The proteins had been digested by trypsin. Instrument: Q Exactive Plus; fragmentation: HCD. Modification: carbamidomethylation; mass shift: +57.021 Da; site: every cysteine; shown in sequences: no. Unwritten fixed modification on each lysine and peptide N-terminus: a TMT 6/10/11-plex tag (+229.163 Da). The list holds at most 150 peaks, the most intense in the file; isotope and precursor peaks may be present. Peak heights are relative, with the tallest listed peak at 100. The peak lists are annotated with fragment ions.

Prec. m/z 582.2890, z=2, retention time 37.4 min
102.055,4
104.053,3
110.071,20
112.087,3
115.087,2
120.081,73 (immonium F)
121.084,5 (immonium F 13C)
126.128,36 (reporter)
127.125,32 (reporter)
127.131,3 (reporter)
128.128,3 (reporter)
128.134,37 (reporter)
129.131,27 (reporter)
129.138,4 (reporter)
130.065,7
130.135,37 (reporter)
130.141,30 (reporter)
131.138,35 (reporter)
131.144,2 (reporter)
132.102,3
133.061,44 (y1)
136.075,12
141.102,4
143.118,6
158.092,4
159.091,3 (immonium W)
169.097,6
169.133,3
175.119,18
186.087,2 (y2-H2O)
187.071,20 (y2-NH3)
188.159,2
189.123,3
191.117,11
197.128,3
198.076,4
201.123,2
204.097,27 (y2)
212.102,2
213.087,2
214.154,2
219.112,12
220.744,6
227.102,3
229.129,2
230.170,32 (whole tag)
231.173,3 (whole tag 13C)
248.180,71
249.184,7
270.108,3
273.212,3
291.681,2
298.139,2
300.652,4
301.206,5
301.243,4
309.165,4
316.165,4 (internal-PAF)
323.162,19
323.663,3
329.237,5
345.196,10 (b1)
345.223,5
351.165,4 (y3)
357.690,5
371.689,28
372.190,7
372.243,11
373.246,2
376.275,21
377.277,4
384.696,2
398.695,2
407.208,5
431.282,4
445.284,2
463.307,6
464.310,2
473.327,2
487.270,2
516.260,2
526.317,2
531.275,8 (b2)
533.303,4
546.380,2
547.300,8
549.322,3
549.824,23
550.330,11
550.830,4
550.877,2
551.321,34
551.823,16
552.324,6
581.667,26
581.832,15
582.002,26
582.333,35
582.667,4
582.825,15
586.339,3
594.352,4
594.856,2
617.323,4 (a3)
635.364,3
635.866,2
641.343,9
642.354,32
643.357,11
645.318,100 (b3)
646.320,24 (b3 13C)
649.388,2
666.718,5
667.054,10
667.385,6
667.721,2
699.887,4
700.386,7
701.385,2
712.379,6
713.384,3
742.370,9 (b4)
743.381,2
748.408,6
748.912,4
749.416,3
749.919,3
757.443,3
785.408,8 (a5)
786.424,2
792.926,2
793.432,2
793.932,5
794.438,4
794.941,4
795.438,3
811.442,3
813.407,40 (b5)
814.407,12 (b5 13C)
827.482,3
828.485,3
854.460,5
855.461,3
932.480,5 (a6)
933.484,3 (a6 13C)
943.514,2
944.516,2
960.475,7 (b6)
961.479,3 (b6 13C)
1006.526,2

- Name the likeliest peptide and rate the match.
  - DWNPAFAN (99%)

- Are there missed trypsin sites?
  None.